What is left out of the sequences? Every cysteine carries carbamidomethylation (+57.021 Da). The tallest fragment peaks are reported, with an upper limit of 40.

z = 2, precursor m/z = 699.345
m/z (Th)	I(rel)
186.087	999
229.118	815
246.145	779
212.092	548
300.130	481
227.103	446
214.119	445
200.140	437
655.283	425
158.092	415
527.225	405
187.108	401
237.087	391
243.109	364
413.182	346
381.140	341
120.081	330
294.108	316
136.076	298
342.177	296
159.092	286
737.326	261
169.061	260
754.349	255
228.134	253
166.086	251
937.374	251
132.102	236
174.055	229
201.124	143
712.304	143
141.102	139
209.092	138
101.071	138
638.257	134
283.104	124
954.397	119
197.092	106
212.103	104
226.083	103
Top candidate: NANPEWNQVVNL 99%
Molecular formula: C61H92N18O20 | Intensity explained: 54% | Species: Homo sapiens | Measured neutral mass: 1396.675 Da
Peak assignments: immonium Q at 101.07, y1 at 132.10, a2 at 158.09, immonium W at 159.09, b2-NH3 at 169.06, b2 at 186.09, y2-H2O at 228.13, y2-NH3 at 229.12, y2 at 246.15, b3-NH3 at 283.10, b3 at 300.13, internal-NQV at 342.18, internal-PEW at 413.18, internal-NPEW at 527.23, internal-PEWNQ at 655.28, b6 at 712.30, internal-PEWNQV at 754.35, b8-NH3 at 937.37, b8 at 954.40

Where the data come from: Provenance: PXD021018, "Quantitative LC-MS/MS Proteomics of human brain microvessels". Taxon: Homo sapiens. Label-free quantitative proteomics of microvessels isolated from human brain samples to measure drug-metabolizing enzymes, transporters and other proteins for use in physiologically based pharmacokinetic models. The samples are individual donor brains. The sample: material: brain microvessels; extract: tryptic peptides (FASP). The peptides result from digestion with trypsin. Fragment spectra were generated by HCD and measured on Q Exactive HF.